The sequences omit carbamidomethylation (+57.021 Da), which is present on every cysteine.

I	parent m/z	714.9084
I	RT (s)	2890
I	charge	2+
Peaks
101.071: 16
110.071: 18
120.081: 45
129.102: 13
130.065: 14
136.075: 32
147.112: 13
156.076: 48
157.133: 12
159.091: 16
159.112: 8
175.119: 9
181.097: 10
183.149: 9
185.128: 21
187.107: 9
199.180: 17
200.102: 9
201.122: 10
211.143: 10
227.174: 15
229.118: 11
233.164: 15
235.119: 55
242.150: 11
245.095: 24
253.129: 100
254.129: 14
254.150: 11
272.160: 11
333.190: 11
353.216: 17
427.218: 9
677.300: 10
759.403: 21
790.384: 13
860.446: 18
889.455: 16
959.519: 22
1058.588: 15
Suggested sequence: LASVVVTPTLDWK, very high, 99%
Modified residues: none; Molecular formula: C67H109N15O19; Calculated mass: 1427.8024 Da; Mass error: -0.1 ppm; Matched intensity: 28%; Bond coverage: 8 of 12; Precursor neutral mass: 1427.802 Da; Order not shown by the fragments: L1-A2, P8-D11
Assigned peaks: 129.102 = y1-H2O, 147.112 = y1, 157.133 = a2, 159.091 = immonium W, 185.128 = b2, 254.150 = b3-H2O, 272.160 = b3, 333.190 = y2, 353.216 = b4-H2O, 427.218 = internal-PTLD, 759.403 = y6, 860.446 = y7, 959.519 = y8, 1058.588 = y9

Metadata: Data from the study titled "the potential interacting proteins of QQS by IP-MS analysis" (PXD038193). In terms of species, the sample is from Arabidopsis thaliana. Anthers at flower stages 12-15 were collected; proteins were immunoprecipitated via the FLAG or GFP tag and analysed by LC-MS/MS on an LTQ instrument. Experimental condition: material: anthers; time: flower stage 12-15; genotype: QQS overexpression (35S:QQS-Flag); extract: anti-FLAG immunoprecipitation. Digestion was done with trypsin. The fragmentation method was HCD, and the measurements were made on LTQ.